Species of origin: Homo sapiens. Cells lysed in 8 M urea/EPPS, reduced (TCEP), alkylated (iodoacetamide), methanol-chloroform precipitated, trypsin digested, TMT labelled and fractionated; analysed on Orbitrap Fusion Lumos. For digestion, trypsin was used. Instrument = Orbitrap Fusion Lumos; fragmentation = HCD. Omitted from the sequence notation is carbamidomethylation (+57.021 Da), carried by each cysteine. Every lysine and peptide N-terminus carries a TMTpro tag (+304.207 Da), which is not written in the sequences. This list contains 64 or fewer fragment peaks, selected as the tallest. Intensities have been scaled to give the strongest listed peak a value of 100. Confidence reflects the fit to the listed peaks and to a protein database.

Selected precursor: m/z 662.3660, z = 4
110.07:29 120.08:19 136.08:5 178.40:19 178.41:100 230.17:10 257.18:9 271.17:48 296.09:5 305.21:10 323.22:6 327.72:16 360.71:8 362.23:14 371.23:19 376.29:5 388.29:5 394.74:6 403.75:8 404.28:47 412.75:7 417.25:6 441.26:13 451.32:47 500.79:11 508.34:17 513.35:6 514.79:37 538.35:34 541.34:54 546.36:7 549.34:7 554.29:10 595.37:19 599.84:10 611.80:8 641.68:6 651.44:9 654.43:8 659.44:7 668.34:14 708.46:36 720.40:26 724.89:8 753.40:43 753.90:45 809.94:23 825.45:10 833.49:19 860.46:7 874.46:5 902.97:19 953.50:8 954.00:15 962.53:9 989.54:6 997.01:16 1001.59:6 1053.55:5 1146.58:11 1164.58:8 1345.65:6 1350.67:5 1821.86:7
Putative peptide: VHLSTGELGIIDSAFGQSGK, carrying a sodium ion in place of a proton (+21.982 Da) at an undetermined site [0.90]
Taxon: Homo sapiens
Precursor neutral mass: 2645.435 Da
Fragment ions: 110.07 [Imm-H] | 120.08 [Imm-F] | 271.17 [b2++] | 296.09 [internal-D[+21.9819]SA] | 305.21 [cleaved tag] | 327.72 [b3++] | 362.23 [b4-H2O++] | 371.23 [b4++] | 376.29 [a1+] | 404.28 [b1+] | 412.75 [b5-H2O++] | 441.26 [b6-H2O++] | 451.32 [y1+] | 508.34 [y2+] | 513.35 [a2+] | 514.79 [b7++] | 541.34 [b2+] | 595.37 [y3+] | 599.84 [b9++] | 611.80 [y9++] | 654.43 [b3+] | 668.34 [y10++] | 724.89 [y11++] | 753.40 [y12++] | 753.90 [y12++ iso1] | 809.94 [y13++] | 860.46 [b14++] | 874.46 [y14++] | 902.97 [y15++] | 953.50 [y16++] | 954.00 [y16++ iso1] | 997.01 [y17++] | 1053.55 [y18++]